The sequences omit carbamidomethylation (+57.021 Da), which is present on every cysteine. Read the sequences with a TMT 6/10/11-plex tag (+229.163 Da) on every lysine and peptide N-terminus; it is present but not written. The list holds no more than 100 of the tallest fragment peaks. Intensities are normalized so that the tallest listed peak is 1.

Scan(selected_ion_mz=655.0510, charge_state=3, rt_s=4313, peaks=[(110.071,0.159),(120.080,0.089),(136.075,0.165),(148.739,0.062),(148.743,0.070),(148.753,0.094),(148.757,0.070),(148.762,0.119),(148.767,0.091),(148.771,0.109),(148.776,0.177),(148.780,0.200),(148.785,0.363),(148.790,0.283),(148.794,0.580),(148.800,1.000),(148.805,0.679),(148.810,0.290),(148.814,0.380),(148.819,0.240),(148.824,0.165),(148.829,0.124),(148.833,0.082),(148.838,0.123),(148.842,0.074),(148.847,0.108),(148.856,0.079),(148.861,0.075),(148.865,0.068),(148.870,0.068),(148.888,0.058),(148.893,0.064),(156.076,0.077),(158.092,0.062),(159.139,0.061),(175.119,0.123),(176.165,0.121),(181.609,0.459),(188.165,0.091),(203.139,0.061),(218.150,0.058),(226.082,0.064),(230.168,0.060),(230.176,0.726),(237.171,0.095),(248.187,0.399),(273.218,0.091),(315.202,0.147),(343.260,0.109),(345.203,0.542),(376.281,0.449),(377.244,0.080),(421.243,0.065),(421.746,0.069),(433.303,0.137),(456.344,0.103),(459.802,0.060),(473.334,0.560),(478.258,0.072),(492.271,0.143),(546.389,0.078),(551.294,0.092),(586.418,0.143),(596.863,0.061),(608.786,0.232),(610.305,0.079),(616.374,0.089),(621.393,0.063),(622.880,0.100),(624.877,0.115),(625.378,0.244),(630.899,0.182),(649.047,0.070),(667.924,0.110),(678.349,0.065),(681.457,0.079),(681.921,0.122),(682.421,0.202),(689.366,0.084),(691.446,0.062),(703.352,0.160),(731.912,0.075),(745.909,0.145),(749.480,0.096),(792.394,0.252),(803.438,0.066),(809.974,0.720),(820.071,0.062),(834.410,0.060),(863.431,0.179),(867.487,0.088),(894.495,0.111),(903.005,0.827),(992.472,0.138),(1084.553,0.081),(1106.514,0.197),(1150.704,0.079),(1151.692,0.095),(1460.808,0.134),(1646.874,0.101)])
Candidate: N[Deamidated]GVSDRLELYLPK
Chance of being right: 99%
Other contenders: n/a
Modifications: deamidation on N1; Elemental formula: C83[13C]8H149N19[15N]2O26; Calculated monoisotopic mass: 1962.1192 Da; Matched intensity: 21%; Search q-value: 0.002; Neutral mass: 1962.131 Da
Ions assigned:
ion	m/z
y1	376.281
y2	473.334
y2++	237.171
y3	586.418
y4	749.480
y8++	630.899
y12++	809.974
b1	345.203
b5	703.352
b8++	551.294
b10++	689.366
b11++	745.909
b7-NH3++	478.258
b8-NH3	1084.553
prec-H2O+++	649.047
immonium Y	136.075

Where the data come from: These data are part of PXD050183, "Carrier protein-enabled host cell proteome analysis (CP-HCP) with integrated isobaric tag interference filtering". Organism of origin: Escherichia coli. Recorded for this sample: strain: DH5-alpha; material: cell lysate digest; medium: LB broth. The protein sample was treated with trypsin for digestion. The fragmentation method was HCD, and the measurements were made on Orbitrap Fusion.